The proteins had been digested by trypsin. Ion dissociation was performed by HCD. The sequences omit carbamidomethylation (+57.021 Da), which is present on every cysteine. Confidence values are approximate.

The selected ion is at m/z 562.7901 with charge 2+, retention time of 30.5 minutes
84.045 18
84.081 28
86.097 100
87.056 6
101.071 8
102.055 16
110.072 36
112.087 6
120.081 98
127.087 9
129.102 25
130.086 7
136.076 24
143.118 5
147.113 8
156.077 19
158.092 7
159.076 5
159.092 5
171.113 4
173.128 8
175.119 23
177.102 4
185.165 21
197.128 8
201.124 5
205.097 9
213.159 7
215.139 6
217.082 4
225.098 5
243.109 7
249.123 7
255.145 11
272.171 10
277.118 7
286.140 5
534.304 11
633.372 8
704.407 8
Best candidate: FGSEAVYVPR
Probability: 0.99
Formula: C52H77N13O15 | Monoisotopic mass: 1123.5662 Da | Intensity explained: 42% | Cleavages seen: 6 of 9 | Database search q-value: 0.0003 | Observed mass: 1123.566 Da | Residues whose order the peaks leave open: F1-G2, S3-E4, Y7-V8
Peak identities:
175.119	y1
272.171	y2
534.304	y4
633.372	y5
704.407	y6
205.097	b2
158.092	y1-NH3
255.145	y2-NH3
177.102	a2
84.045	imm(E-H2O)
102.055	imm(E)
112.087	imm(R-NH3)
120.081	imm(F)
136.076	imm(Y)